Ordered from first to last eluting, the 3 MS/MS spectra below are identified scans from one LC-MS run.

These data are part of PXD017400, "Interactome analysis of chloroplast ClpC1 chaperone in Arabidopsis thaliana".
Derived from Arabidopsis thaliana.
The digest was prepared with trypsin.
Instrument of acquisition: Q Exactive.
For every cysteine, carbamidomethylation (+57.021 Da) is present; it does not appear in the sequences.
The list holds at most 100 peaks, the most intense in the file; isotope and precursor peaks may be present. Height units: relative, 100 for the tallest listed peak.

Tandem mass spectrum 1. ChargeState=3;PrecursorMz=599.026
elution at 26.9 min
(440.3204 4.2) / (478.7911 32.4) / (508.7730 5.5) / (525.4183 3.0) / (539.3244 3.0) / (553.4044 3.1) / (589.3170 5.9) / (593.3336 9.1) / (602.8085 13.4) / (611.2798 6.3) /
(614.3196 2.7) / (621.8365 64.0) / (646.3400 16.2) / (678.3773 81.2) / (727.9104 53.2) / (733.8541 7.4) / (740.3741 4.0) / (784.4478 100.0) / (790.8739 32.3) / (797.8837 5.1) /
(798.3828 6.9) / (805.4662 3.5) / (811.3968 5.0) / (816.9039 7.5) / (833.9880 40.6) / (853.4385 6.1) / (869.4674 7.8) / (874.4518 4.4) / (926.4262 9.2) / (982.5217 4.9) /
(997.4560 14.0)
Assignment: KVLVIGGGDGGVLREVAR (strong, 90%)
Fragment annotation: b4+ 440.3204 | y9++ 478.7911 | a5+ 525.4183 | b5+ 553.4044 | y12++ 593.3336 | y13++ 621.8365 | y14++ 678.3773 | y15++ 727.9104 | y16++ 784.4478 | y17++ 833.9880

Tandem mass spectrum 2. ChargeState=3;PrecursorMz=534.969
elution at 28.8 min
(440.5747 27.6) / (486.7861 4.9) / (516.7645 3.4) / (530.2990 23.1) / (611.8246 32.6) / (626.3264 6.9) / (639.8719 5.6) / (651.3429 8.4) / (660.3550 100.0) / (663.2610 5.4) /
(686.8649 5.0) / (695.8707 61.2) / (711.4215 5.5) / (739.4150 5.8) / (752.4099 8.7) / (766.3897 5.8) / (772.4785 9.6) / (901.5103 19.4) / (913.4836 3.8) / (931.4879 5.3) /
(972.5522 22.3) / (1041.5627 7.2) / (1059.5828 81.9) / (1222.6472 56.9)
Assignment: VLAPYSAEDARGLLK (very strong, 99%)
Fragment annotation: y12+++ 440.5747 | y9++ 486.7861 | y10++ 530.2990 | y11++ 611.8246 | y12-H2O++ 651.3429 | y12++ 660.3550 | internal-PYSAED 663.2610 | y13-H2O++ 686.8649 | y13++ 695.8707 | y14++ 752.4099 | y7+ 772.4785 | y8+ 901.5103 | y9+ 972.5522 | y10-H2O+ 1041.5627 | y10+ 1059.5828 | y11+ 1222.6472

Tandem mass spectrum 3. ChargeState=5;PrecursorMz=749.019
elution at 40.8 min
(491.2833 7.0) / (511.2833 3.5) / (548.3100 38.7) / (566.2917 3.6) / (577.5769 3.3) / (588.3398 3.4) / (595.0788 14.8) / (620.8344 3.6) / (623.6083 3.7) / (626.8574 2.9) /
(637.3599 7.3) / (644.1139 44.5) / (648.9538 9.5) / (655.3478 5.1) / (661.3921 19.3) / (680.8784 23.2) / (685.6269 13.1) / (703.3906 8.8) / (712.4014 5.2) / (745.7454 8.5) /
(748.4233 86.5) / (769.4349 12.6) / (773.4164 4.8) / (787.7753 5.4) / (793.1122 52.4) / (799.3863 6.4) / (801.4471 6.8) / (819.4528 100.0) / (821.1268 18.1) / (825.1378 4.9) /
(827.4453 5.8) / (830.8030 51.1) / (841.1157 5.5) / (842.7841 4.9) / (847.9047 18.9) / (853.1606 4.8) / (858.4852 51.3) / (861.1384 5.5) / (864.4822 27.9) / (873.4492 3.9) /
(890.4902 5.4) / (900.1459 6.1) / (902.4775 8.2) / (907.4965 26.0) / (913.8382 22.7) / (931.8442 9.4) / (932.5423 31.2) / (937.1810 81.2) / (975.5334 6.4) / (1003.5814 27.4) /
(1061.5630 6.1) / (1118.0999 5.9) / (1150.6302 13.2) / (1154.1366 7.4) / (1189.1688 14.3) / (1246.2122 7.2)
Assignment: KKPHVNIGTIGHVDHGKTTLTAALTM[Oxidation]ALASIGSSVAK (strong, 90%)
Fragment annotation: y5+ 491.2833 | y6+ 548.3100 | y7+ 661.3921 | y22+++ 703.3906 | b21+++ 745.7454 | b22+++ 769.4349 | b23+++ 793.1122 | y9-H2O+ 801.4471 | y9+ 819.4528 | b24+++ 830.8030 | b25+++ 864.4822 | y10+ 932.5423 | b27+++ 937.1810 | y30+++ 975.5334 | y11+ 1003.5814 | b21++ 1118.0999 | y12+ 1150.6302 | b23++ 1189.1688